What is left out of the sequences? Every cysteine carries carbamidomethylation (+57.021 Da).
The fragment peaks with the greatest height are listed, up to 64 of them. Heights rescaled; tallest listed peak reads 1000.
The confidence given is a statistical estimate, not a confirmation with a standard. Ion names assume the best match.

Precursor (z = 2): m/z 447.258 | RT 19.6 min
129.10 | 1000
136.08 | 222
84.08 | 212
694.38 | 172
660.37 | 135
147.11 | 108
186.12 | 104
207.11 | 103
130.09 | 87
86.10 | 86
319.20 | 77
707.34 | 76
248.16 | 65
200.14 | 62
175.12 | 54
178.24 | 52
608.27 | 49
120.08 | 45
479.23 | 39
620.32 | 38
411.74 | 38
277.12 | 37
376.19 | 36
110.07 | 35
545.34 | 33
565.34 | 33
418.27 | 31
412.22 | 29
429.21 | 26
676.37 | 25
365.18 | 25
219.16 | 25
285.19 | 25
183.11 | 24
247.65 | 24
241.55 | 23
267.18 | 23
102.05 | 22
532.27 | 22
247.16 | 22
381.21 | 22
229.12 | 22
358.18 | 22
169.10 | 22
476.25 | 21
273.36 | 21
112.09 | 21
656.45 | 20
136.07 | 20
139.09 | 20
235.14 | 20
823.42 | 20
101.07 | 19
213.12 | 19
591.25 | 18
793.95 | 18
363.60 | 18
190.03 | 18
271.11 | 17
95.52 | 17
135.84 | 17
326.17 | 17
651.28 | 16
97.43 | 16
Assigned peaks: 84.08: immonium K-NH3; 102.05: immonium E; 120.08: immonium F; 129.10: y1-H2O; 130.09: y1-NH3; 147.11: y1; 183.11: b2-NH3; 200.14: b2; 248.16: y2; 319.20: y3; 358.18: int EFV-H2O; 376.19: int EFV; 411.74: y7^2; 418.27: y4; 476.25: b4; 565.34: y5; 676.37: y6-H2O; 694.38: y6
Leading candidate: AKEFVATK, very strong, 99%
Modified residues: none
Elemental formula: C41H68N10O12
Calculated mass: 892.5018 Da
Explained intensity: 55%
Backbone bonds with an ion: 7 of 7
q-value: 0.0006
Precursor neutral mass: 892.501 Da
Residues the ladder does not order: none

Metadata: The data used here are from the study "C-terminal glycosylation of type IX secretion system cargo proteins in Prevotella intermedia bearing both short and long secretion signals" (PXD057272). The sample under study is from Prevotella intermedia ATCC 25611 = DSM 20706. Recorded for this sample: strain: ATCC 25611; medium: brain-heart infusion and tryptic soy broth with hemin, vitamin K and cysteine; time: 24 h growth. Protease for the digest: trypsin. Measured on Orbitrap Fusion Lumos.